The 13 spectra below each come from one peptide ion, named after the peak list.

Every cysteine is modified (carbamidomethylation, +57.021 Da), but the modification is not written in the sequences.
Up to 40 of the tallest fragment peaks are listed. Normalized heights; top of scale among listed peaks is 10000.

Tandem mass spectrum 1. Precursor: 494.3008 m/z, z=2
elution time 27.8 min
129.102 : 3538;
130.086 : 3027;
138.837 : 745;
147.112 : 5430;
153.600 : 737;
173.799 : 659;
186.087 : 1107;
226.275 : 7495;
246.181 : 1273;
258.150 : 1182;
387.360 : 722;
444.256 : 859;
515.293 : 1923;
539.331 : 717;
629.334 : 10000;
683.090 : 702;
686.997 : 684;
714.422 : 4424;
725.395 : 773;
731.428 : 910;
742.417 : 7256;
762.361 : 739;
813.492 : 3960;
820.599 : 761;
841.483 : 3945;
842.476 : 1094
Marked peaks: b6 (629.334), b7 (742.417), y1 (147.112), a7 (714.422), a8 (813.492), b8 (841.483), y1-18 (129.102), y1-17 (130.086), b5 (515.293), y2 (246.181), b5^2+ (258.150), internal AN (186.087), b4 (444.256), b7-17 (725.395)
Call: RSTVANLVK
ID confidence: near certain, 98%

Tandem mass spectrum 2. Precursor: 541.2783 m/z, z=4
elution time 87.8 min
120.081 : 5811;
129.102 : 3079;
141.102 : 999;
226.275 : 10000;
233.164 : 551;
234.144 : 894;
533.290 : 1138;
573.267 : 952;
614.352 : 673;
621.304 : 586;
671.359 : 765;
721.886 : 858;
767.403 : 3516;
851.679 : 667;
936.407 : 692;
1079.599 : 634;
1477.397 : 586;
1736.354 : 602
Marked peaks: imm(F) (120.081), y7 (767.403), y1-18 (129.102), y5 (533.290), a2 (141.102), b5 (573.267), y2 (234.144), y13^2+ (721.886), y12^2+ (671.359), b8 (936.407)
Call: APFQEFTDFLAKPHIGESK
ID confidence: very likely, 90%

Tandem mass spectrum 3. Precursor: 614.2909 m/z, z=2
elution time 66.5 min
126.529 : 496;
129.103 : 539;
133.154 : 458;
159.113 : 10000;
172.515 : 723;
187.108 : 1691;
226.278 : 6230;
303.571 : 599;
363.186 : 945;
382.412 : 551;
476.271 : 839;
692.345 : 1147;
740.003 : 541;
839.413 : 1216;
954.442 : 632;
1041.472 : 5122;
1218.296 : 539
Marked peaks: a2 (159.113), y9 (1041.472), b2 (187.108), y7 (839.413), y6 (692.345), y3 (363.186), y4 (476.271), y8 (954.442), y1-18 (129.103)
Call: SVSDFSELTDK
ID confidence: near certain, 99%

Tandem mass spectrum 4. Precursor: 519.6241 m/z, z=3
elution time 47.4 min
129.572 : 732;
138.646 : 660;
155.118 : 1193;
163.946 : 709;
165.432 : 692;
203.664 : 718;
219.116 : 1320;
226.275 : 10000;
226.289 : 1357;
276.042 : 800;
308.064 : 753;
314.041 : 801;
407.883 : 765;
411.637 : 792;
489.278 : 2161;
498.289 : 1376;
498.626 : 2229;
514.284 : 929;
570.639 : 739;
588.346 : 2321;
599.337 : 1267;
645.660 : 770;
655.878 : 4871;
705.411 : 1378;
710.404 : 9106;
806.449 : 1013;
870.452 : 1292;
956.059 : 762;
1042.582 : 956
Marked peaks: y11^2+ (655.878), y5 (588.346), y4 (489.278), y12^2+ (705.411), b4-18 (498.289), a2 (219.116), b7 (870.452), y10^2+ (599.337), b7-64 (806.449)
Call: M(+15.99)VLRPQEVVSVQR
ID confidence: near certain, 99%

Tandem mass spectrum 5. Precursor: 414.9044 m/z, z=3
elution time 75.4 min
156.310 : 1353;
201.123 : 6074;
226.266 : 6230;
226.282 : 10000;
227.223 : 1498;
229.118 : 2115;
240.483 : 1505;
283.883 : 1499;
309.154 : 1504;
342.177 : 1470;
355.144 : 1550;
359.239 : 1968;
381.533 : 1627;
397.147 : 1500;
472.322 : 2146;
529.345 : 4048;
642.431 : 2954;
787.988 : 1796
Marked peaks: y5 (529.345), y6 (642.431), y4 (472.322), y3 (359.239), b4 (342.177)
Call: AAQAMQLGLALR
ID confidence: very likely, 90%

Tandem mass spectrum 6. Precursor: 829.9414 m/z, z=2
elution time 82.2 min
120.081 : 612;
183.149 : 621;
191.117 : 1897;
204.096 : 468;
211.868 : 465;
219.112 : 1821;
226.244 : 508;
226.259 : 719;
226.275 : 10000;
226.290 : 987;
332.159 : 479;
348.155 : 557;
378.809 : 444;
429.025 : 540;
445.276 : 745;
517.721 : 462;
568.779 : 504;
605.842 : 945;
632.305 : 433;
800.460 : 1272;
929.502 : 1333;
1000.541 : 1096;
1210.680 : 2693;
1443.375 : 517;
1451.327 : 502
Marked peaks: y12 (1210.680), a2 (191.117), b2 (219.112), y9 (929.502), y8 (800.460), y10 (1000.541), y12^2+ (605.842), y4 (445.276), imm(F) (120.081), b3 (348.155)
Call: AFETPLAEANAVAQVK
ID confidence: very likely, 90%

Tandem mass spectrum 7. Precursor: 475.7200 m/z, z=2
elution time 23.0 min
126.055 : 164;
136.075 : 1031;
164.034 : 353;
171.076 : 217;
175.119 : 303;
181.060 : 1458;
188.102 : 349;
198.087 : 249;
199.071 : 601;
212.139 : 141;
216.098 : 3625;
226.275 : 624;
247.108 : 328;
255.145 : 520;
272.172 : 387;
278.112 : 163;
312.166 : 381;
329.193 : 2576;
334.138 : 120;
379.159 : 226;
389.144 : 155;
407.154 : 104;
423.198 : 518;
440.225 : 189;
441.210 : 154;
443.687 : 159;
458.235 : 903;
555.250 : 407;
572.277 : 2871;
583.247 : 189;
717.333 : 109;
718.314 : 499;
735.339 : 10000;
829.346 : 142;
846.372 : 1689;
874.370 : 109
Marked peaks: y6 (735.339), b2 (216.098), y5 (572.277), y3 (329.193), y7-17 (846.372), imm(Y) (136.075), y4 (458.235), b2-17 (199.071), y2-17 (255.145), y7-18^2+ (423.198), y6-17 (718.314), y5-17 (555.250), y2 (272.172), y3-17 (312.166), a2 (188.102), y1 (175.119), b2-18 (198.087), b3 (379.159), y4-18 (440.225), internal YN (278.112), internal YNE-18 (389.144), y4-17 (441.210), y6-18 (717.333), internal YNE (407.154)
Call: SQYNEGPR
ID confidence: near certain, 99%

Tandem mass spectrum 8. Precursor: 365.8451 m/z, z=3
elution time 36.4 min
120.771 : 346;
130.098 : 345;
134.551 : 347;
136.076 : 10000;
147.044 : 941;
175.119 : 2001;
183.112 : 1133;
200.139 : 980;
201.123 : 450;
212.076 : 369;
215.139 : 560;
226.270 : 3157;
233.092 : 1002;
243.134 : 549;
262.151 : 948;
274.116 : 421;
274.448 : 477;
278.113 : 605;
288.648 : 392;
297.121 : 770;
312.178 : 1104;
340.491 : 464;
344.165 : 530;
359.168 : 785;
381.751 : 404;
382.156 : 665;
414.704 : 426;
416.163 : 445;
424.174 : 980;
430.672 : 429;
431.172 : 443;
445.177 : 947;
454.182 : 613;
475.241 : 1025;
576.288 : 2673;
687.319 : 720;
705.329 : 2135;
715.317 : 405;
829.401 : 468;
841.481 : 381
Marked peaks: imm(Y) (136.076), y4 (576.288), y5 (705.329), y1 (175.119), y2 (312.178), y3 (475.241), y5-18 (687.319), b2 (278.113), internal LE-28 (215.139), internal LE (243.134), y5-18^2+ (344.165), y4^2+ (288.648)
Call: YNLETYHR
ID confidence: near certain, 99%

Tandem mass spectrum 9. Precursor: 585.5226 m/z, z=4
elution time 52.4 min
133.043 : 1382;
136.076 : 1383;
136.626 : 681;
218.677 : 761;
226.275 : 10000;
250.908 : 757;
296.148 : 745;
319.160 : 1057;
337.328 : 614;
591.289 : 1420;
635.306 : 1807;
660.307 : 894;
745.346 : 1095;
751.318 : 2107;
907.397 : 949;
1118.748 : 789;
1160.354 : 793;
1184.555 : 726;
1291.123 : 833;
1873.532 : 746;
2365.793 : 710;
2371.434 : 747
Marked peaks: b6 (751.318), y12^2+ (635.306), b5 (591.289), imm(Y) (136.076), imm(C(cam)) (133.043), y14^2+ (745.346), y3 (319.160), b5^2+ (296.148)
Call: RYAEACVGYAESHDQALVGDK
ID confidence: very likely, 90%

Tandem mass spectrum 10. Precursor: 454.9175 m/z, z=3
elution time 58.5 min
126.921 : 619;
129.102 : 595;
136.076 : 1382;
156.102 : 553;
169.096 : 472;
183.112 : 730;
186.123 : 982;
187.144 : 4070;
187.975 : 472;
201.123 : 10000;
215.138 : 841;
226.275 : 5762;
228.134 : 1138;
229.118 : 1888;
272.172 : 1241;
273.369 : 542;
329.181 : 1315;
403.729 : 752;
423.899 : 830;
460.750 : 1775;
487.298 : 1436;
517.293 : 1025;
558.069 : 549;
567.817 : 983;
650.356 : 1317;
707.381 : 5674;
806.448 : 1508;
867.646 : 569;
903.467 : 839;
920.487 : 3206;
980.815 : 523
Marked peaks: a2 (201.123), y6 (707.381), internal LT-28 (187.144), y8 (920.487), b2 (229.118), y8^2+ (460.750), y7 (806.448), y4 (487.298), imm(Y) (136.076), y5 (650.356), internal TLN (329.181), y2 (272.172), internal LN (228.134), y9^2+ (517.293), y10^2+ (567.817), internal LT (215.138), y8-17 (903.467), y7^2+ (403.729)
Call: DLTLNVGYSKPR
ID confidence: near certain, 99%

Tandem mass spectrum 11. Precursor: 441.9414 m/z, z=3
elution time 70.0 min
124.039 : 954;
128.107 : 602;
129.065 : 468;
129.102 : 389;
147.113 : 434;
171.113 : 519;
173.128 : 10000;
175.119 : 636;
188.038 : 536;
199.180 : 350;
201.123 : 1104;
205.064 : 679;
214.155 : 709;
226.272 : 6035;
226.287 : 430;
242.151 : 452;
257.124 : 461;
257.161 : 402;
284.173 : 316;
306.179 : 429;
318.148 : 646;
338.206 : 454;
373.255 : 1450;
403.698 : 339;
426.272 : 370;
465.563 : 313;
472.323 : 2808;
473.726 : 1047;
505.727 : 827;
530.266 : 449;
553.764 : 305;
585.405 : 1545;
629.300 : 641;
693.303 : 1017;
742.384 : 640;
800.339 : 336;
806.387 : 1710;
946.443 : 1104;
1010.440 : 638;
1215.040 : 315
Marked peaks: y4 (472.323), y5 (585.405), y3 (373.255), a2 (214.155), y1 (175.119), internal AGQ (257.124), b3-17 (338.206), b2 (242.151), y2-17 (257.161), b4 (426.272)
Call: QILAGQQIVVVR
ID confidence: near certain, 99%

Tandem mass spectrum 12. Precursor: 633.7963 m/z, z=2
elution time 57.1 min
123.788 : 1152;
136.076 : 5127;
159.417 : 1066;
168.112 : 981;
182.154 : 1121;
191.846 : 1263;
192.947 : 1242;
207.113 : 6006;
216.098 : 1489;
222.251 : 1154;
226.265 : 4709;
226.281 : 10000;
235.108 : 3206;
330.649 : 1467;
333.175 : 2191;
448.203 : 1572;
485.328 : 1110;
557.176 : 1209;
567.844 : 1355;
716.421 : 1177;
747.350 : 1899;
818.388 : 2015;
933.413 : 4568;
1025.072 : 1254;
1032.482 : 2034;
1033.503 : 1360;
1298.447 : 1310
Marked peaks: a2 (207.113), imm(Y) (136.076), y9 (933.413), b2 (235.108), y3 (333.175), y10 (1032.482), y8 (818.388), y7 (747.350), y4 (448.203)
Call: AYVDALGEDADK
ID confidence: near certain, 99%

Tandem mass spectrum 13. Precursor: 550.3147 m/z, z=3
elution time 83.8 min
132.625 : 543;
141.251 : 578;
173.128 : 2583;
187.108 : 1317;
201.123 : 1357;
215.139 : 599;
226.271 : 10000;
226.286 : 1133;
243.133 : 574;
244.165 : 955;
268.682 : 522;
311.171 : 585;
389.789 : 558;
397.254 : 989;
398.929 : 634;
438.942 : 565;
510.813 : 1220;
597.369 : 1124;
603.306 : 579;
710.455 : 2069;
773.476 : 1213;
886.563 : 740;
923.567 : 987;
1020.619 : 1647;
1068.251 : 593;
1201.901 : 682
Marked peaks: a2 (173.128), y6 (710.455), y9 (1020.619), b2 (201.123), y9^2+ (510.813), y5 (597.369), y3 (397.254), y8 (923.567), internal PNV (311.171)
Call: ISIEDAPNVLTVHLK
ID confidence: very likely, 90%

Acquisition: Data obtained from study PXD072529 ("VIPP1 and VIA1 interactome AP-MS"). Species in the dataset: Synechocystis sp. PCC 6803 and Chlamydomonas reinhardtii. Conditions of this sample: extract: co-immunoprecipitation eluate, in-gel trypsin digest. The proteins had been digested by trypsin. Note that fragmentation was by HCD.